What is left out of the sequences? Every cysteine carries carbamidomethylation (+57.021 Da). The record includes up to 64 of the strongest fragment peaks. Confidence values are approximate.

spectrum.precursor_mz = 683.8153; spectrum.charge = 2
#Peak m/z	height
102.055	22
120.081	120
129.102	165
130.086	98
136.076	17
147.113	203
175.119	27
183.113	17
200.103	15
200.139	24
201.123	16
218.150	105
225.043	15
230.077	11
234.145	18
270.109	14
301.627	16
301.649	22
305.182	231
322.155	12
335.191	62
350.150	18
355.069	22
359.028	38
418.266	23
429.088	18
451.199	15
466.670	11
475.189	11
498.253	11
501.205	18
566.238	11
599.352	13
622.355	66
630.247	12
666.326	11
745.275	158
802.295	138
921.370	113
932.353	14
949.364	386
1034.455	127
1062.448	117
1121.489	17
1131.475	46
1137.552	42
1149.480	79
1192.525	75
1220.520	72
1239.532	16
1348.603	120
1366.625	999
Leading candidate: NDRDEDGFISAK
Match confidence: 99%
Alternatives: nothing close
Molecular formula: C56H87N17O23
Precursor mass error: -0.0 ppm
Bond coverage: 9 of 11
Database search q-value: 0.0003
Stretches of unproven order: N1-D2, R3-D4
Peaks accounted for:
147.113,y1
218.150,y2
305.182,y3
418.266,y4
622.355,y6
1137.552,y10
230.077,b2
501.205,b4
630.247,b5
745.275,b6
802.295,b7
949.364,b8
475.189,b8^2
1062.448,b9
1149.480,b10
1220.520,b11
129.102,y1-H2O
130.086,y1-NH3
200.139,y2-H2O
201.123,y2-NH3
466.670,b8-NH3^2
1131.475,b10-H2O
566.238,b10-H2O^2
921.370,a8
1034.455,a9
1121.489,a10
1192.525,a11
1366.625,precursor
102.055,imm. E
120.081,imm. F

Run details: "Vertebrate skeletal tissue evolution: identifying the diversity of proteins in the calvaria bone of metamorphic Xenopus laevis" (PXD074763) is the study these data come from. Sample: Xenopus laevis. The study characterises the protein composition of calvaria (frontoparietal) bone from metamorphic Xenopus laevis tadpoles, to compare variation between sister proteins produced by gene duplication. Bone matrix proteins were extracted sequentially with guanidine (E1) and then EDTA (E2) and analysed by shotgun proteomics. Proteins were subjected to digestion with trypsin. Spectrometer: Q Exactive HF-X. Note that fragments of known charge are reported as if singly charged.